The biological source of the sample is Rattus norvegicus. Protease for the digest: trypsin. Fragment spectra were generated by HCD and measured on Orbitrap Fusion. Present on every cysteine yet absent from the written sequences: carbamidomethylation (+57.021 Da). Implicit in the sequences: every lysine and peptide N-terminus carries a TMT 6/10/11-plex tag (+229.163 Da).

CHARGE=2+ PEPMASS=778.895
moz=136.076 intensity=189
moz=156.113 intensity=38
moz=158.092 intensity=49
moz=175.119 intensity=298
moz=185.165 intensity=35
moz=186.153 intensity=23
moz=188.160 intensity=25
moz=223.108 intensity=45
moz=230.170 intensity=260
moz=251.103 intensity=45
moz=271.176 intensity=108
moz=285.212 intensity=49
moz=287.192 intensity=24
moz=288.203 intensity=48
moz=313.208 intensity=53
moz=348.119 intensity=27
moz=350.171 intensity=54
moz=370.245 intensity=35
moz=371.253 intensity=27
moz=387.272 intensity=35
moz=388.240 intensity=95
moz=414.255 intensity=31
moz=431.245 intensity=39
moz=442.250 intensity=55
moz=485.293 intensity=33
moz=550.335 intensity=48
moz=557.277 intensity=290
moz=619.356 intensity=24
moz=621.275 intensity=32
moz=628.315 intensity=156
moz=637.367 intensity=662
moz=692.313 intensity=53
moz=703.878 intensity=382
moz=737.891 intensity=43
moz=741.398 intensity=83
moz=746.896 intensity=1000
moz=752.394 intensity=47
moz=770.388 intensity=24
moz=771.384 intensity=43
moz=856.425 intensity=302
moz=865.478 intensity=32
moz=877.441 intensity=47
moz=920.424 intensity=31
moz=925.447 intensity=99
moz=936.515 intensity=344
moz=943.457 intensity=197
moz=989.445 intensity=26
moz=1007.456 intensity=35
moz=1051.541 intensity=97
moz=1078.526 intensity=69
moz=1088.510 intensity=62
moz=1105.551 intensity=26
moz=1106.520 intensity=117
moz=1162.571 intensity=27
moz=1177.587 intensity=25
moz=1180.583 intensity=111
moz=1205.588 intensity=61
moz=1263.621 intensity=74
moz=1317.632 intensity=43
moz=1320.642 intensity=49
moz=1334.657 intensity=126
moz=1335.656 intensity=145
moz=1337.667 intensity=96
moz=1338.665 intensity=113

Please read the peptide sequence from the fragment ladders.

From precursor m/z 778.895 and charge 2+, the neutral mass comes to 1555.775 Da.

The y-ion series, read from the C-terminus, with a start of 19.018 (water plus a proton):
y1 175.119: +156.101 = R
y2 288.203: +113.084 = L/I
y3 387.272: +99.069 = V
y4 550.335: +163.063 = Y
y5 637.367: +87.032 = S
y6 752.394: +115.027 = D
y7 865.478: +113.084 = L/I
y8 936.515: +71.037 = A
y9 1051.541: +115.026 = D
y10 1180.583: +129.042 = E
Delta (MH+ - last y): 376.20 = M(+15.99) with the terminal +229.16

We read the b series from the N-terminus, starting from a proton (1.007):
b(n) 621.275: +620.268 = a gap, left open
b(n) 692.313: +71.038 = A
b(n) 920.424: +228.111 = a gap consistent with D + L/I, or E + V, or M + P
b(n) 1007.456: +87.032 = S

Matched peptide: M[Oxidation]EDALDSYVIR. Calculated mass: 1555.775 Da. The mass differences alone cannot distinguish L from I.

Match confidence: 99%
Peak annotations: imm(Y) = 136.08, y1-NH3 = 158.09, y1 = 175.12, intact tag = 230.17, y2-NH3 = 271.18, y2 = 288.20, internal SYV = 350.17, y3-NH3 = 370.25, y3 = 387.27, b2-CH4SO = 442.25, y4 = 550.34, b3-CH4SO = 557.28, y5-H2O = 619.36, b3 = 621.28, b4-CH4SO = 628.32, y5 = 637.37, b4 = 692.31, b5-CH4SO = 741.40, parent-CH4SO++ = 746.90, y6 = 752.39, parent-NH3++ = 770.39, b6-CH4SO = 856.43, y7 = 865.48, b6 = 920.42, y8 = 936.52, b7-CH4SO = 943.46, b7-H2O = 989.45, b7 = 1007.46, y9 = 1051.54, b8-CH4SO = 1106.52, y10-H2O = 1162.57, y10 = 1180.58, b9-CH4SO = 1205.59